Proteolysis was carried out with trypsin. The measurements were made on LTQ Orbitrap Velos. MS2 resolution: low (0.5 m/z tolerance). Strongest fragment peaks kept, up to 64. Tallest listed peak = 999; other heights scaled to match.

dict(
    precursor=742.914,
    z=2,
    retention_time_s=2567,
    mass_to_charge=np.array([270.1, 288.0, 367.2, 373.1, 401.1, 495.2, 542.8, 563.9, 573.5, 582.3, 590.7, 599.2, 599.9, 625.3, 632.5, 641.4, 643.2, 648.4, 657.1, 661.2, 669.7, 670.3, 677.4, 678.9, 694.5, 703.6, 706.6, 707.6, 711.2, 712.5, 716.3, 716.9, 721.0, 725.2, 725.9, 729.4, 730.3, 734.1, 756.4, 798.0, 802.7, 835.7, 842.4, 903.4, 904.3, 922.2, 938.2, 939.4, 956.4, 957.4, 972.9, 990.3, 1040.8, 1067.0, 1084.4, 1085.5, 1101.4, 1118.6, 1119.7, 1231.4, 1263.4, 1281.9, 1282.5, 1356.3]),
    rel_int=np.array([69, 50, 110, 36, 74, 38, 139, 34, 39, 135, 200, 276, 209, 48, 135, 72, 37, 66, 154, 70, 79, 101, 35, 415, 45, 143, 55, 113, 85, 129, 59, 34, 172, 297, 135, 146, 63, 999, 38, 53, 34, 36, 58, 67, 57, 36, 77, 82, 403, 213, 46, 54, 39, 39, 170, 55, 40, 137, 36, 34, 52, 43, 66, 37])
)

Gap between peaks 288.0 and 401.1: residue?
The spacing of 113.1 matches leucine or isoleucine (L/I), whose residue mass is 113.1.

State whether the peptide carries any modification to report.
No.

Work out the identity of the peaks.
y3 +YGK 367.2
y4 +K 495.2
y5 +S 582.3
y6 +F 729.4
y7 +L 842.4
y8 +N 956.4
y9^2+ +K 542.8
y10^2+ +L 599.2
y11^2+ +D 657.1
y12^2+ +T 707.6
b3 +ATD 288.0
b4 +L 401.1
b6 +KN 643.2
b7 +L 756.4
b8 +F 903.4
b10 +SK 1118.6
y8-17 939.4
b3-18 270.1
b6-18 625.3
b11-18^2+ 632.5
prec-18^2+ 734.1
y6 iso1 730.3
y8 iso1 957.4
b10 iso1 1119.7

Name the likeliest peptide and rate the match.
ATDLKNLFSKYGK
P(correct): 99%

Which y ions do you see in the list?
y3, y4, y5, y6, y7, y8, y9, y10, y11 and y12.

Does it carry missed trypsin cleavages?
Yes, 2; the enzyme did not cut after K5 and K10.

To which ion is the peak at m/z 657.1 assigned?
Assignment for m/z 657.1: y11^2+, i.e. the last 11 residues (DLKNLFSKYGK), charge 2+.